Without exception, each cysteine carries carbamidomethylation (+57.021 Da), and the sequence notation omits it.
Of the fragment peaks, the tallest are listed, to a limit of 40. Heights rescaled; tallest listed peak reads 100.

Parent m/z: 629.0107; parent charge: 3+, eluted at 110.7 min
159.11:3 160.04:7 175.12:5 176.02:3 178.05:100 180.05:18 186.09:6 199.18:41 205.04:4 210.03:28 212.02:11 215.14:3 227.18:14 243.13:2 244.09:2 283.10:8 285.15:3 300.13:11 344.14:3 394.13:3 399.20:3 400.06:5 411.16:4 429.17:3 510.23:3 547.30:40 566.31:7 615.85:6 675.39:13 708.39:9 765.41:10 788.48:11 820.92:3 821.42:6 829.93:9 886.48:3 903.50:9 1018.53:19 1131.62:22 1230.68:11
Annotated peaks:
175.12	y1 +R
547.30	y4 +PFQ
675.39	y5 +K
788.48	y6 +I
903.50	y7 +D
1018.53	y8 +D
1131.62	y9 +L
566.31	y9++
1230.68	y10 +V
615.85	y10++
708.39	y12++ +GQ
765.41	y13++ +N
829.93	y14++ +E
886.48	y15++ +L
227.18	b2 +LL
820.92	y14-H2O++
821.42	y14-NH3++
199.18	a2
186.09	internal-GQ
215.14	internal-LE-CO
243.13	internal-LE
244.09	internal-EN
285.15	internal-GQV
300.13	internal-NGQ
344.14	internal-LDD
399.20	internal-NGQV
429.17	internal-ENGQ
Possible identities: {"LLENGQVLDDIKPFQR": "99%"}
PTMs: none
Theoretical neutral mass: 1884.0105 Da
Precursor mass error: -0.1 ppm
Explained intensity: 58%
Backbone bonds with an ion: 12 of 15
Observed mass: 1884.010 Da

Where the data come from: The sample was obtained from Arabidopsis thaliana. Immunoprecipitation and mass spectrometry of Pol IV complexes from Arabidopsis flowers. NRPD1-3xFLAG variants (wild type, CYC to AAA, YPMF to AAAA) were expressed in nrpd1-3 mutants to test association with CLSY proteins. Non-transgenic wild type controls were used for CLSY IPs. enzyme=trypsin. These spectra were measured on Q Exactive.